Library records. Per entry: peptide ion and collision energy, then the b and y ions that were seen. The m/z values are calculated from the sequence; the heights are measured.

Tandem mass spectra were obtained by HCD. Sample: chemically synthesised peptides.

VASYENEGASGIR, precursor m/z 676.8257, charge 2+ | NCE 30
[171.1128, 696] [b2]
[175.1190, 271] [y1]
[258.1448, 427] [b3]
[345.2245, 178] [y3]
[432.2565, 283] [y4]
[503.2936, 151] [y5]
[548.2569, 106] [y10++]
[560.3151, 941] [y6]
[591.7729, 83] [y11++]
[627.2914, 76] [y12++]
[689.3577, 429] [y7]
[803.4006, 1000] [y8]
[932.4432, 927] [y9]
[1095.5065, 404] [y10]
[1182.5386, 731] [y11]
[1253.5757, 152] [y12]

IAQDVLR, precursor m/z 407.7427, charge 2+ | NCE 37
[175.1190, 797] [y1]
[185.1284, 188] [b2]
[251.6528, 3] [y4++]
[288.2030, 269] [y2]
[313.1870, 8] [b3]
[315.6821, 5] [y5++]
[387.2714, 880] [y3]
[428.2140, 14] [b4]
[502.2984, 520] [y4]
[527.2824, 13] [b5]
[630.3569, 606] [y5]
[701.3940, 1000] [y6]

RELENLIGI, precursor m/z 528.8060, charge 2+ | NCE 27
[132.1019, 112] [y1]
[189.1234, 392] [y2]
[264.6425, 9] [b4++]
[286.1510, 2] [b2]
[302.2074, 61] [y3]
[321.6639, 45] [b5++]
[378.2060, 80] [b6++]
[399.2350, 14] [b3]
[415.2915, 4] [y4]
[434.7480, 14] [b7++]
[463.2587, 9] [b8++]
[528.2776, 65] [b4]
[529.3344, 24] [y5]
[642.3206, 443] [b5]
[755.4046, 1000] [b6]
[868.4887, 542] [b7]
[925.5101, 183] [b8]